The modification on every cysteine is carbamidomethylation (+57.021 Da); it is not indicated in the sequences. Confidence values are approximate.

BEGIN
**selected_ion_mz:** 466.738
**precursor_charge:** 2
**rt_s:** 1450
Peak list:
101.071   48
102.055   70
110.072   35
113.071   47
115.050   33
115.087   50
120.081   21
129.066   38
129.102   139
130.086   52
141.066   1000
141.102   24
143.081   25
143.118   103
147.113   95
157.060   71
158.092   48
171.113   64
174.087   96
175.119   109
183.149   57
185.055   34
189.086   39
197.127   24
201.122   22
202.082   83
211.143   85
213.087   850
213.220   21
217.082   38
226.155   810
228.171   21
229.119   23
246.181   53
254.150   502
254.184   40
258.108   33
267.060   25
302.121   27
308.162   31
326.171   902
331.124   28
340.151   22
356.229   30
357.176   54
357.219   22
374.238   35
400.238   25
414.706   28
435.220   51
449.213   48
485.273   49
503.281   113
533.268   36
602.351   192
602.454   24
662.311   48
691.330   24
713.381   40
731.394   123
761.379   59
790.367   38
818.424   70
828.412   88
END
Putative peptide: NSEVEQVK
Probability: 99%
Modifications: none; Calculated monoisotopic mass: 931.4611 Da; Bond coverage: 7 of 7; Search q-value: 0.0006; Observed mass: 931.461 Da
Ion assignments:
101.071  immonium Q
102.055  immonium E
129.102  y1-H2O
130.086  y1-NH3
147.113  y1
174.087  a2
185.055  b2-NH3
202.082  b2
228.171  y2-H2O
246.181  y2
331.124  b3
356.229  y3-H2O
374.238  y3
485.273  y4-H2O
503.281  y4
602.351  y5
713.381  y6-H2O
731.394  y6
818.424  y7

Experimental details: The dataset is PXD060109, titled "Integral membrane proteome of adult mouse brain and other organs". This one is from Mus musculus. Experimental condition: genotype: wild type; material: heart; extract: integral membrane fraction (carbonate-extracted); time: adult. Proteolytic enzyme: trypsin.